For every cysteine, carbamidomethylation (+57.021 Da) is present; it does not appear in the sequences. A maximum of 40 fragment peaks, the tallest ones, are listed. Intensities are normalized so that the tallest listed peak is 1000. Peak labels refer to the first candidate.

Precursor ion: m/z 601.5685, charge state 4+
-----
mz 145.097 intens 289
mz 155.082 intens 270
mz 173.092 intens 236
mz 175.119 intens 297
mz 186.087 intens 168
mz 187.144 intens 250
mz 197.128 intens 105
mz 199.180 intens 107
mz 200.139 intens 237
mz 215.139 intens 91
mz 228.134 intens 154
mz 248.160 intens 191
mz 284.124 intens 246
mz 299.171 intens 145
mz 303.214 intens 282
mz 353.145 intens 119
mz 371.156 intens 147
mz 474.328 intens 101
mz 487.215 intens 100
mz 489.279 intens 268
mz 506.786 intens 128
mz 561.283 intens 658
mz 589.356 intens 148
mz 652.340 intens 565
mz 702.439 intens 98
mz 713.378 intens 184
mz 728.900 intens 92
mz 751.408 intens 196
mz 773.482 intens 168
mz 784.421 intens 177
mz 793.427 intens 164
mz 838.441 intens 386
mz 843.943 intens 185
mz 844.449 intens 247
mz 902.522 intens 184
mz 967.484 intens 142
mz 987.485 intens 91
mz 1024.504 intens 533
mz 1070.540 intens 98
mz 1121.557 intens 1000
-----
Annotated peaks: 1121.56 [y10], 561.28 [y10++], 652.34 [y5], 1024.50 [y9], 838.44 [y7], 175.12 [y1], 145.10 [AT-CO internal], 303.21 [y2], 155.08 [PG internal], 489.28 [y4], 284.12 [PGE internal], 200.14 [NL-CO internal], 173.09 [AT internal], 751.41 [y6], 713.38 [b7], 784.42 [b8], 186.09 [AN internal], 228.13 [NL internal], 371.16 [PGES internal], 299.17 [ANL internal], 967.48 [y8], 197.13 [VP internal], 487.22 [b5], 1070.54 [b11]
Hits:
1. GGKEDLLATANLVPGESVYGEKR - 99%
Molecular formula: C104H171N29O36
Mass error: +0.3 ppm
Bonds covered: 13 of 22
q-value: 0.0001
Protein match: rRNA 2'-O-methyltransferase fibrillarin (MMYC01_204776, A0A175W2Z5)
Taxon: Madurella mycetomatis
Stretches of unproven order: G1-D5, T9-N11, L12-V13, G20-E21

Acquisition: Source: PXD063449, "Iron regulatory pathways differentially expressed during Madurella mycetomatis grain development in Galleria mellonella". Material from Madurella mycetomatis was analysed. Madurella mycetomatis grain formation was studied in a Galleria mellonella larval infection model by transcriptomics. The sample: strain: MM55; material: mycelia; treatment: iron limitation; time: 7 days; medium: iron-deplete yeast nitrogen base with glucose and glutamine, pH 6.5; extract: SDS lysate, FASP tryptic digest. The digestion used trypsin. Precursors were fragmented using HCD; instrument: Q Exactive.